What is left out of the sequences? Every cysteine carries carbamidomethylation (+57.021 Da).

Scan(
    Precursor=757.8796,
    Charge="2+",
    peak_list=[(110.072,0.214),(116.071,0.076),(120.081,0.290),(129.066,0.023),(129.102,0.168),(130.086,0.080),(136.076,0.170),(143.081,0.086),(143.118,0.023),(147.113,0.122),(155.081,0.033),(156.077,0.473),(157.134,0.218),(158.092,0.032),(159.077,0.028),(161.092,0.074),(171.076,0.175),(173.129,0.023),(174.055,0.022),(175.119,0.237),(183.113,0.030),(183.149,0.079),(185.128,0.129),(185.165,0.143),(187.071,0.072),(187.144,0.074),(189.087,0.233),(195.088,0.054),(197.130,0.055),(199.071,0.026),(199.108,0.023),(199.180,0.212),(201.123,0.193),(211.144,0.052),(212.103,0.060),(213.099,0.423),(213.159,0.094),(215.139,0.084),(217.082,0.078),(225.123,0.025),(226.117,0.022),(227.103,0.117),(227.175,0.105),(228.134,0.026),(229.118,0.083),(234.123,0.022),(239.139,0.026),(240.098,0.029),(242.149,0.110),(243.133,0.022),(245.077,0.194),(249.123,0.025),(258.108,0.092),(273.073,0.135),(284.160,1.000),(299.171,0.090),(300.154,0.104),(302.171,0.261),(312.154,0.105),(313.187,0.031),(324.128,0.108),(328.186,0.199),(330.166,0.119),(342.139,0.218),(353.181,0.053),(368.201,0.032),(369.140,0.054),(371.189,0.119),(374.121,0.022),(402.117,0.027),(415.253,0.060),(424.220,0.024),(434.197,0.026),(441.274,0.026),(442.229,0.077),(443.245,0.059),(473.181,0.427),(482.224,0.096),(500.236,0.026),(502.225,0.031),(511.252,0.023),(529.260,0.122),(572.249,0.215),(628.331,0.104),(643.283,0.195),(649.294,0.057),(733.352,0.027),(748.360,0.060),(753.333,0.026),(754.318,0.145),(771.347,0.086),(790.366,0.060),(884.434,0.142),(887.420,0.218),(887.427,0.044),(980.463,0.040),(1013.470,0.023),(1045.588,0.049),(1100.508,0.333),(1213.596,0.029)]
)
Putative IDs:
1) STIISEIQAVMEGH (99%)
Formula: C64H107N17O23S
Theoretical neutral mass: 1513.7446 Da
Precursor mass error: +0.0 ppm
Cleavages seen: 12 of 13
Precursor neutral mass: 1513.745 Da
Specificity: one end was not made by the enzyme
Fragment ions: 284.160 is b3-H2O, 156.077 is y1, 473.181 is y4, 213.099 is y2, 1100.508 is y10, 302.171 is b3, 189.087 is b2, 342.139 is y3, 572.249 is y5, 110.072 is imm H, 199.180 is int. II-CO, 643.283 is y6, 201.123 is int. IS, 171.076 is b2-H2O, 754.318 is y7-NH3, 884.434 is y8, 330.166 is int. ISE, 242.149 is int. IQ, 324.128 is y3-H2O, 312.154 is int. ISE-H2O, 227.175 is int. II, 299.171 is int. QAV, 771.347 is y7, 215.139 is int. TI, 217.082 is int. SE, 442.229 is int. EIQA, 161.092 is a2, 187.144 is int. TI-CO, 187.071 is int. EG, 415.253 is b4, 197.130 is int. TI-H2O, 195.088 is y2-H2O, 313.187 is int. IQA, 183.113 is int. IS-H2O, 1213.596 is y11, 159.077 is int. EG-CO, 434.197 is y8-NH3(2+), 199.071 is int. SE-H2O, 753.333 is y7-H2O, 225.123 is int. EI-H2O, 173.129 is int. IS-CO, 1013.470 is y9, 243.133 is int. EI

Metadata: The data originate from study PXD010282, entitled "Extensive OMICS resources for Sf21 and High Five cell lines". Species in the dataset: Spodoptera frugiperda and Trichoplusia ni. Proteins were digested with trypsin. The software merged each recognised isotope cluster into one peak at charge 1.